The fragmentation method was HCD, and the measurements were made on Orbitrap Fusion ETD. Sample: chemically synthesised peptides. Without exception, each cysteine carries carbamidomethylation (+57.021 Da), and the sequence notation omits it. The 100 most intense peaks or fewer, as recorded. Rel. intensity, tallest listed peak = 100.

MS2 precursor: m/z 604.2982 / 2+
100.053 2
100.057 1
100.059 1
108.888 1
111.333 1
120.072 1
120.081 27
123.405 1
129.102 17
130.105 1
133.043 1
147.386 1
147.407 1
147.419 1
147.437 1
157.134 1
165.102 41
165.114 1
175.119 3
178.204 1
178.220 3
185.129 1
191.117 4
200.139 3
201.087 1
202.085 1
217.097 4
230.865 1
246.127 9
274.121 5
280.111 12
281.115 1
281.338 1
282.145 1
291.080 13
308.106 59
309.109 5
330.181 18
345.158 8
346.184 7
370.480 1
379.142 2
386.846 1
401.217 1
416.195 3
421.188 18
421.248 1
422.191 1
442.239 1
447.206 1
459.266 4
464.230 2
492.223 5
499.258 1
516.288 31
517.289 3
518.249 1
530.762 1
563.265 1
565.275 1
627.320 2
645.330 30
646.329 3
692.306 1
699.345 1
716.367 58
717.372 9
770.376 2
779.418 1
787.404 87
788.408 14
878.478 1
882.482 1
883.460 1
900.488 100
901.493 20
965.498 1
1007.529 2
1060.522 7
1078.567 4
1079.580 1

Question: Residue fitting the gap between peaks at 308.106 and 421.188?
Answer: Observed difference: 113.082. Matching residue: leucine or isoleucine (L/I). Residue mass: 113.084.

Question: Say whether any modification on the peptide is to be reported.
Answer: No, there is none to report.

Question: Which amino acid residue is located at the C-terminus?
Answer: Arginine, symbol R.

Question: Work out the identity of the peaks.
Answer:
Imm-F 120.08
Imm-C(cam) 133.04
int. LA-28 157.13
y1 175.12
int. LA 185.13
int. AE 201.09
int. CL-28 246.13
int. CL 274.12
a2 280.11
a2 isotope 281.12
b2 308.11
b2 isotope 309.11
int. CLA 345.16
y3 346.18
int. CLAA 416.20
b3 421.19
b3 isotope 422.19
y4-17 442.24
y4 459.27
a4 464.23
b4 492.22
y5-17 499.26
y5 516.29
y5 isotope 517.29
y10(2+) 530.76
b5 563.27
y6-18 627.32
y6 645.33
y6 isotope 646.33
b6 692.31
y7-17 699.35
y7 716.37
y7 isotope 717.37
y8-17 770.38
y8 787.40
y8 isotope 788.41
y9-18 882.48
y9-17 883.46
y9 900.49
y9 isotope 901.49
y10 1060.52

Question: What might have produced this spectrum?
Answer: FCLAAEGLGNR - secure, 99%

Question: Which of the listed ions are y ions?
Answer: y1, y3, y4, y5, y6, y7, y8, y9 and y10.

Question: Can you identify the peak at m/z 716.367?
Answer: Ion: y7. m/z: 716.367. Corresponds to the last 7 residues (AEGLGNR), charge 1+.

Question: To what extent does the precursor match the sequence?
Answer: Calculated m/z: 604.2980; error: +0.3 ppm.